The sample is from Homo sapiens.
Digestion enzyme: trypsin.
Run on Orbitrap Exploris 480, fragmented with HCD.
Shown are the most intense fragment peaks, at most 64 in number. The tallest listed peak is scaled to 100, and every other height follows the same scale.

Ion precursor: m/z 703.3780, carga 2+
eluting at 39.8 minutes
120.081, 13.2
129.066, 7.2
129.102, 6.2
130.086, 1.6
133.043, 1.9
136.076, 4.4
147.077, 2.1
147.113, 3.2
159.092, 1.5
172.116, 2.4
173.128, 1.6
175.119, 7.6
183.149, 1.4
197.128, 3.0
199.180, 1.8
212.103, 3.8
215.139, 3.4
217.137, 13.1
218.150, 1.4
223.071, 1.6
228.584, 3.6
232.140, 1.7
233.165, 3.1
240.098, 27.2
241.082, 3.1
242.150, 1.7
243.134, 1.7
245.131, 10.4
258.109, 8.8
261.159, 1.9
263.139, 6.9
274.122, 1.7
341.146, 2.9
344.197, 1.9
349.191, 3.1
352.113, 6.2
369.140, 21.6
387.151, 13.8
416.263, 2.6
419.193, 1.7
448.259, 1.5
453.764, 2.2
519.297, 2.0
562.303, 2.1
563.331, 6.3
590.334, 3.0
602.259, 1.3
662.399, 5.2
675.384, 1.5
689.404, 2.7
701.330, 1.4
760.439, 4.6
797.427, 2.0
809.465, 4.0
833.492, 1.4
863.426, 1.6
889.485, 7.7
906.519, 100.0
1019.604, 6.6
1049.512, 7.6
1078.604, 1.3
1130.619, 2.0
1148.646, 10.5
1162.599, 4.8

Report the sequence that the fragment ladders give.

Neutral mass 1404.741 Da (precursor m/z 703.3780, 2+).

From the C-terminus, the y series, with water plus one proton (19.018) as its origin:
y1 175.119: +156.101 = R
y2 232.140: +57.021 = G
y4 416.263: +184.123 = tentatively A + L/I, order unknown
y5 563.331: +147.068 = F
y6 662.399: +99.068 = V
y7 809.465: +147.066 = F
y8 906.519: +97.054 = P
y9 1019.604: +113.085 = L/I
y10 1148.646: +129.042 = E
Remainder from the last y ion to MH+: 257.10 = tentatively A + W, or C(+57.02) + P, or E + Q, order unknown

b ladder, read from the N-terminal end, beginning with a proton (1.007):
b2 258.109: +257.102 = tentatively A + W, or C(+57.02) + P, or E + Q, order unknown
b3 387.151: +129.042 = E

What the steps support is <257.102>ELPFVF<184.123>GR; they leave the rest open. Mass does not tell L from I, so L stands for either.

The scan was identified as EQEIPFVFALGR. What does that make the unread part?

257.102 Da is EQ, whose residues add up to 257.101.
184.123 Da is AL, whose residues add up to 184.121.
Calculated mass 1404.740 Da; observed 1404.741 Da.

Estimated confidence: almost certain
Peak identities: 906.52 = y8+, 240.10 = b2-H2O+, 369.14 = b3-H2O+, 387.15 = b3+, 120.08 = imm F, 1148.65 = y10+, 258.11 = b2+, 889.49 = y8-NH3+, 175.12 = y1+, 1019.60 = y9+, 563.33 = y5+, 662.40 = y6+, 809.47 = y7+, 215.14 = int EI-CO, 241.08 = b2-NH3+, 416.26 = y4+, 453.76 = y8++, 562.30 = int PFVFA, 344.20 = int PFV, 232.14 = y2+, 243.13 = int EI, 242.15 = int ALG, 675.38 = int PFVFAL
Probable co-eluting peptide: MLLC(cam)EAVAAVMAK [z=2] - 147.11 = y1+, 218.15 = y2+, 245.13 = b2+, 349.19 = y3+, 448.26 = y4+, 519.30 = y5+, 590.33 = y6+, 689.40 = y7+, 760.44 = y8+, 1049.51 = y10+, 1162.60 = y11+